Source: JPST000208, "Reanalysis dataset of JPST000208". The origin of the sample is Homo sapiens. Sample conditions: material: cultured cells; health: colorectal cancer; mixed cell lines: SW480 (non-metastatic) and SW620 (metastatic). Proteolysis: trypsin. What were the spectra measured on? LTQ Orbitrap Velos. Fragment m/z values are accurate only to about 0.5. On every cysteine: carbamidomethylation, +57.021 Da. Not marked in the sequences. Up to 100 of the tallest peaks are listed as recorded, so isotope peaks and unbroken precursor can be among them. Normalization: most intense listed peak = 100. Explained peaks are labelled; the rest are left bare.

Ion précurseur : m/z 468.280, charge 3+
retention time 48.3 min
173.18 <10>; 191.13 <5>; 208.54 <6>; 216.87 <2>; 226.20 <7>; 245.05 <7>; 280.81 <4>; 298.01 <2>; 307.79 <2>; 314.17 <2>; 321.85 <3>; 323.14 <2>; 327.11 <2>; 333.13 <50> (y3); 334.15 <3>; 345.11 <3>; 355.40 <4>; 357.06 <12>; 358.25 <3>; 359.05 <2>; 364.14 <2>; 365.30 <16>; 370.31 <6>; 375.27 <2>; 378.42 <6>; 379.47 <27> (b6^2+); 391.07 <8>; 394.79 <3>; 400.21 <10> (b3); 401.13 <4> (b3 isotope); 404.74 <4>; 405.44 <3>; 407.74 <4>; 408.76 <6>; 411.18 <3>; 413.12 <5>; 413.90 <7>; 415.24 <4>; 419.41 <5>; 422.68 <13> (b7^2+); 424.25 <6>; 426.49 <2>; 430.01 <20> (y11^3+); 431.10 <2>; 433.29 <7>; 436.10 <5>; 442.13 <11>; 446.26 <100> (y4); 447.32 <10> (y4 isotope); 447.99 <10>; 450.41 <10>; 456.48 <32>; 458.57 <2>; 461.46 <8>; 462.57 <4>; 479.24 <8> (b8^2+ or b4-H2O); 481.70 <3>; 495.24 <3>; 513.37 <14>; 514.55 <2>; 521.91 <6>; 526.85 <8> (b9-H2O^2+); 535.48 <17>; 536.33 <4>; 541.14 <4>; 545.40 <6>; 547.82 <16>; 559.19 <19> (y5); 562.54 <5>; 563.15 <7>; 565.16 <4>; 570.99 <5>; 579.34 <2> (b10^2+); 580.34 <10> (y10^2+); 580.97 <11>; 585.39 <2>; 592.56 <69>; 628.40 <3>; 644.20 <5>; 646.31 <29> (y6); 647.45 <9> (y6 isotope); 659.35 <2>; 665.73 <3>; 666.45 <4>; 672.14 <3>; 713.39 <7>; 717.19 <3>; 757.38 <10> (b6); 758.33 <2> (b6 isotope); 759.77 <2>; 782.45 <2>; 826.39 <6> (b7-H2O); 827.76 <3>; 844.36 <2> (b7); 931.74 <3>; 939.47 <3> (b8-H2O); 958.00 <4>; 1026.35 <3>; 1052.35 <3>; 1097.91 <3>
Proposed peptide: DKRPFLSIISAR (prob. 99%)
Modifications: none | Formula: C63H107N19O17 | Calculated mass: 1401.8092 Da | Intensity explained: 41% | Backbone bonds with an ion: 8 of 11 | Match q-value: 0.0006 | Protein match: Cell migration-inducing and hyaluronan-binding protein (CEMIP, Q8WUJ3) | Location: 752-763